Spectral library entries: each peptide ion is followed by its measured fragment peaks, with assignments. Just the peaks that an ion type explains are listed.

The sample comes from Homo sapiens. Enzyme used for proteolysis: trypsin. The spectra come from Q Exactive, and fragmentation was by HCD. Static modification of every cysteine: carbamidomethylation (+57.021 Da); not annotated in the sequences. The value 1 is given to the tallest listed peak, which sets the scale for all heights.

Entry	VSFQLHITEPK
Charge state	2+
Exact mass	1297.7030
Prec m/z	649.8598
M/Z,I(rel),assignment
101.071,0.10,Q immonium
110.071,0.09,H immonium
120.081,0.57,F immonium
129.102,0.28,y1-H2O
147.113,0.15,y1
159.113,0.15,a2
187.108,0.14,b2
226.155,0.19,y2-H2O
244.165,1.00,y2
251.150,0.14,internal LH
276.134,0.23,internal FQ
316.165,0.12,b3-H2O
355.197,0.14,y3-H2O
363.165,0.11,internal SFQ
462.234,0.08,b4
474.254,0.21,y4
474.762,0.07,y8-NH3^2
481.240,0.15,internal HITE
556.808,0.15,y9^2
587.339,0.18,y5
600.323,0.19,y10^2
684.381,0.07,a6
712.375,0.18,b6
724.397,0.45,y6
825.461,0.12,b7
837.481,0.30,y7
948.515,0.07,y8-NH3
965.540,0.15,y8
1037.539,0.08,b9-H2O
1055.551,0.12,b9
1112.608,0.12,y9
1199.641,0.09,y10
//
Est. probability: 99%

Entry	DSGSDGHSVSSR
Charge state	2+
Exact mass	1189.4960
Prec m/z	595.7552
M/Z,I(rel),assignment
110.071,0.34,H immonium
175.071,0.29,a2
175.118,0.17,y1
185.055,0.22,b2-H2O
203.065,0.23,b2
242.076,0.24,b3-H2O
262.151,0.08,y2
329.108,0.08,b4-H2O
336.674,0.09,y6^2
349.183,0.30,y3
365.184,0.25,y7^2
422.698,0.30,y8^2
448.251,0.29,y4
466.213,0.27,y9^2
485.717,0.16,y10-H2O^2
494.725,0.42,y10^2
529.233,0.14,y11-H2O^2
535.282,1.00,y5
538.240,0.65,y11^2
586.748,0.75,precursor-H2O^2
628.230,0.10,a7
656.226,0.18,b7
672.341,0.34,y6
729.362,0.66,y7
844.388,0.44,y8
931.416,0.20,y9
988.437,0.28,y10
//
Est. probability: 99%

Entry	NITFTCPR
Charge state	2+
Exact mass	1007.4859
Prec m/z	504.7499
M/Z,I(rel),assignment
120.081,0.24,F immonium
175.119,0.03,y1
200.139,0.65,a2
211.108,0.02,b2-NH3
221.128,0.05,internal TF-CO
228.134,0.10,b2
249.123,0.02,internal TF
255.145,0.09,y2-NH3
272.171,0.06,y2
311.171,0.04,b3-H2O
329.181,0.03,b3
382.181,0.02,y6-H2O^2
415.175,0.03,y3-NH3
432.201,0.04,y3
533.249,0.16,y4
680.316,0.27,y5
763.352,0.03,y6-H2O
764.340,0.02,y6-NH3
781.363,1.00,y6
//
Est. probability: 99%

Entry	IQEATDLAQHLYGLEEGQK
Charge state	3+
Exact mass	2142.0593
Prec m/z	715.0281
M/Z,I(rel),assignment
101.071,0.14,Q immonium
110.071,0.33,H immonium
129.102,0.32,y1-H2O
130.086,0.15,y1-NH3
147.113,0.29,y1
225.123,0.45,b2-NH3
242.150,1.00,b2
258.109,0.20,internal QE
332.193,0.42,y3
371.192,0.24,b3
417.161,0.11,internal EATD
461.235,0.35,y4
587.299,0.19,y10^2
590.278,0.26,y5
642.818,0.11,y11-NH3^2
686.845,0.22,y12^2
703.361,0.11,y6
743.388,0.30,y13^2
760.382,0.66,y7
800.900,0.27,y14^2
851.426,0.31,y15^2
886.943,0.37,y16^2
923.445,0.98,y8
942.460,0.29,y17-H2O^2
951.465,0.69,y17^2
1006.981,0.26,y18-NH3^2
1036.530,0.57,y9
1173.589,0.61,y10
1284.626,0.15,y11-NH3
1301.649,0.16,y11
1372.685,0.22,y12
//
Est. probability: 99%